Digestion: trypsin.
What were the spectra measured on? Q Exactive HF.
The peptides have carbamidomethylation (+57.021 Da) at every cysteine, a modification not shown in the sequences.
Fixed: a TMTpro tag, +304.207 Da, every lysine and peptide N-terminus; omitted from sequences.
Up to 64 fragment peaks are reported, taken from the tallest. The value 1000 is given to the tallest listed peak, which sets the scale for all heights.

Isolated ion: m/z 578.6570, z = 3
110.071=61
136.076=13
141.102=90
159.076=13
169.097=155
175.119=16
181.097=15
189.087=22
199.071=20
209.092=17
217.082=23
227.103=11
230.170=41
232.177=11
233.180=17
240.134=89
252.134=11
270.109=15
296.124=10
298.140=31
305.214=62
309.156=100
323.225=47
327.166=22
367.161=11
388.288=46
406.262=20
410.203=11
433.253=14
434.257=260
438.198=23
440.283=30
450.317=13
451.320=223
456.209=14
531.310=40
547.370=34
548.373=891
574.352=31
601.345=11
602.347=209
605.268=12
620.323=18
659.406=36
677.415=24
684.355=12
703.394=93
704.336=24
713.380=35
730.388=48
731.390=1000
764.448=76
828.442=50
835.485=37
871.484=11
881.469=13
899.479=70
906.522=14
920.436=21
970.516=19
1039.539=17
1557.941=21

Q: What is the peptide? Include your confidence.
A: EPAEPAASEPK (0.99)

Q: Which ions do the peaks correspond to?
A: 141.102 -> internal PA-CO; 159.076 -> internal AS; 169.097 -> internal PA; 189.087 -> internal SE-CO; 199.071 -> internal SE-H2O; 209.092 -> internal EP-H2O; 217.082 -> internal SE; 227.103 -> internal EP; 240.134 -> internal PAA; 298.140 -> internal PAE; 305.214 -> whole tag; 327.166 -> internal PAAS; 406.262 -> a1; 434.257 -> b1; 451.320 -> y1; 456.209 -> internal PAASE; 531.310 -> b2; 548.373 -> y2; 574.352 -> a3; 602.347 -> b3; 659.406 -> y3-H2O; 677.415 -> y3; 703.394 -> a4; 713.380 -> b4-H2O; 731.390 -> b4; 764.448 -> y4; 828.442 -> b5; 835.485 -> y5; 871.484 -> a6; 881.469 -> b6-H2O; 899.479 -> b6; 906.522 -> y6; 970.516 -> b7; 1039.539 -> b8-H2O

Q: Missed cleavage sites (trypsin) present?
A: No, none.